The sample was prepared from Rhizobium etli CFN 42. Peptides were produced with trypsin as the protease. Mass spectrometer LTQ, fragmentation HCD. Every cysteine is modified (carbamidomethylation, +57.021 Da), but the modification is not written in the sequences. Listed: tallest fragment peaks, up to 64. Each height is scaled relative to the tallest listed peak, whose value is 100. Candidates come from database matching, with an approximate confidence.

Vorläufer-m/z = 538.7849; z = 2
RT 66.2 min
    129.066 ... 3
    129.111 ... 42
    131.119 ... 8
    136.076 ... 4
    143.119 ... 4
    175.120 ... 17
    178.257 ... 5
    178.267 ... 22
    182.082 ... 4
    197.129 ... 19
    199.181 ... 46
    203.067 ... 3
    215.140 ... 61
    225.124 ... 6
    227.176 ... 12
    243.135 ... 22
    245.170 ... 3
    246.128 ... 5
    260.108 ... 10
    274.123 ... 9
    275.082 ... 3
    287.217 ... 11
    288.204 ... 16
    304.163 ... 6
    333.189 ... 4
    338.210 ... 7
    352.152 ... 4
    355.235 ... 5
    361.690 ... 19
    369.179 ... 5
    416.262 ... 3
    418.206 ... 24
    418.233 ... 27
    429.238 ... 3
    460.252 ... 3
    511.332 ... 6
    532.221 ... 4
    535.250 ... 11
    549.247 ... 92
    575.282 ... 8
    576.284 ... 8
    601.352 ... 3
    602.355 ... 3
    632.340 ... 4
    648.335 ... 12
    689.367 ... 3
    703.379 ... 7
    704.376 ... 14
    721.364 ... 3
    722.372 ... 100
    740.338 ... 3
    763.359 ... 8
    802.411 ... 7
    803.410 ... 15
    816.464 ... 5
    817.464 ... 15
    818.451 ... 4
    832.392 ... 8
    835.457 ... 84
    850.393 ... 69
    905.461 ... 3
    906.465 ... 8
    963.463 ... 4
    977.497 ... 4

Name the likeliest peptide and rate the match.
LISDISDASR
Match confidence: secure, 99%

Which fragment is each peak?
175.120 y1
199.181 a2
227.176 b2
333.189 y3
429.238 b4
535.250 y5
648.335 y6
763.359 y7
850.393 y8

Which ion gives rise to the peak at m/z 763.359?
The peak at m/z 763.359 is the ion y7, which here means the last 7 residues (DISDASR), charge 1+.

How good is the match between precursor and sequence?
From the calculated m/z, 538.7828, an error of +4.0 ppm follows.

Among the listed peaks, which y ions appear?
y1, y3, y5, y6, y7 and y8.